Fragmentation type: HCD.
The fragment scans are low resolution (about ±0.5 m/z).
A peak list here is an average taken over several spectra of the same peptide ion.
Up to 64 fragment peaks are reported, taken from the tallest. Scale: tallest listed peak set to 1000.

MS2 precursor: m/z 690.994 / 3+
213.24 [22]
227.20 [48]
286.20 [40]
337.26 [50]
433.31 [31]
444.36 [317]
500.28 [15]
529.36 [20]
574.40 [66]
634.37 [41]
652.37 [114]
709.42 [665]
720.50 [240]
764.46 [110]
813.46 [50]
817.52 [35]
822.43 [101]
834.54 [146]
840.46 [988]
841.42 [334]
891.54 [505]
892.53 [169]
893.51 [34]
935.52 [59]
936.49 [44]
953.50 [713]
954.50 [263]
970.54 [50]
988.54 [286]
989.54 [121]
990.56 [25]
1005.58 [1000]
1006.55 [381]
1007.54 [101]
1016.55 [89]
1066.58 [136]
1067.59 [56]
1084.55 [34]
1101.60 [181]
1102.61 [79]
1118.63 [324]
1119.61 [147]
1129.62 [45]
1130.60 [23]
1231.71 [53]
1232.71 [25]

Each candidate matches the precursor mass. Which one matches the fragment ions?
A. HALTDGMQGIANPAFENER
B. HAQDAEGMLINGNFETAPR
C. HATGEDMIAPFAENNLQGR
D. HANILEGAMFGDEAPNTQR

Selected: B, HAQDAEGMLINGNFETAPR. Ion matches (b and y): 0 for A, 13 for B, 0 for C and 2 for D.

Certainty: 0.99
Identified fragments:
b3 337.26
y4 444.36
b6-H2O 634.37
b6 652.37
b7 709.42
y6 720.50
y7-NH3 817.52
b8-H2O 822.43
y7 834.54
b8 840.46
b8+i 841.42
y8 891.54
y8+i 892.53
b9-H2O 935.52
b9 953.50
b9+i 954.50
y9-NH3 988.54
y9-NH3+i 989.54
y9 1005.58
y9+i 1006.55
b10 1066.58
b10+i 1067.59
y10-NH3 1101.60
y10-NH3+i 1102.61
y10 1118.63
y10+i 1119.61
y11 1231.71
y11+i 1232.71